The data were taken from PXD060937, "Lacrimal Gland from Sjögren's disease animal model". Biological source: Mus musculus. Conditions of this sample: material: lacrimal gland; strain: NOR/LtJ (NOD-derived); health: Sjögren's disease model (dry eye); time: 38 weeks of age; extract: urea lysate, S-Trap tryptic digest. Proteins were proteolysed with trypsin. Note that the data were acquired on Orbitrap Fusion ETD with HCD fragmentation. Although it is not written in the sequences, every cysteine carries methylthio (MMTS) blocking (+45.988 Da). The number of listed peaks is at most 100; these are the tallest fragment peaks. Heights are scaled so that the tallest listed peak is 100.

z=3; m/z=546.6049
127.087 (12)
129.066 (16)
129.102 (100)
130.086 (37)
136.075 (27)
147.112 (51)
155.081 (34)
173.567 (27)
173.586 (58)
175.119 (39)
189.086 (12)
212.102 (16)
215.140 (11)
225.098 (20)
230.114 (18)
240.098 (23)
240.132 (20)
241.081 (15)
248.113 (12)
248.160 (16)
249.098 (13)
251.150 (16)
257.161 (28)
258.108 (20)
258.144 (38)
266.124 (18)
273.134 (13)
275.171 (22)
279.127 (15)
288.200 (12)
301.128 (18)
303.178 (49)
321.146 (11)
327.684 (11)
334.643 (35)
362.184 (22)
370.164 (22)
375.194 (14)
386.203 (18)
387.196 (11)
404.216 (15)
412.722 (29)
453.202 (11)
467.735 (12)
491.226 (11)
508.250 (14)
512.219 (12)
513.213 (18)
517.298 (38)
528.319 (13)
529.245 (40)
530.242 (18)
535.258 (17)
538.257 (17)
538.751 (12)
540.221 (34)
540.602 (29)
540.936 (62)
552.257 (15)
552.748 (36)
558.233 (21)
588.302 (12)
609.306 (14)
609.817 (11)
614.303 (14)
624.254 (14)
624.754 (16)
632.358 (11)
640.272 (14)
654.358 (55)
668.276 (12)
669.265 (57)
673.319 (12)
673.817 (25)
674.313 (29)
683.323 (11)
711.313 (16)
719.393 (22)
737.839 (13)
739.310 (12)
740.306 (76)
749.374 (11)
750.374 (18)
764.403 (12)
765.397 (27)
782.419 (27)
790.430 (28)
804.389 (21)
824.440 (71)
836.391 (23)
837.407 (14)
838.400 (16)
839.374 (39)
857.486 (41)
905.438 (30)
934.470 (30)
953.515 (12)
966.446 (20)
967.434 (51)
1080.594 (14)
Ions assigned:
y1 +K 147.112
y2 +Q 275.171
y3 +E 404.216
y4 +L 517.298
y5 +H 654.358
y5 2+ 327.684
y6 +Q 782.419
y9 +QAV 1080.594
b2 +QE 258.108
b4 +YH 558.233
y1-H2O 129.102
y1-NH3 130.086
y2-H2O 257.161
y2-NH3 258.144
y3-H2O 386.203
y6-H2O 764.403
y6-NH3 765.397
b2-H2O 240.098
b2-NH3 241.081
b4-H2O 540.221
b5-H2O 668.276
b5-NH3 669.265
b5-H2O 2+ 334.643
b6-H2O 739.310
b6-NH3 740.306
b6-H2O 2+ 370.164
b7-H2O 838.400
b7-NH3 839.374
b8-H2O 966.446
b8-NH3 967.434
b9-H2O 2+ 552.257
b9-NH3 2+ 552.748
b11-H2O 2+ 673.319
b11-NH3 2+ 673.817
b12-NH3 2+ 737.839
a2 230.114
precursor-H2O 3+ 540.602
precursor-NH3 3+ 540.936
int HL 251.150
int HQ 266.124
int YH-CO 273.134
int YH 301.128
int QHLE 508.250
imm(Y) 136.075
b11-NH3 2+ M+1 674.313
Candidate: QEYHQAVQHLEQK - near certain
Modifications: none
Calculated mass: 1636.7958 Da
Precursor mass error: -1.8 ppm
Matched intensity: 54%
Organism: Mus musculus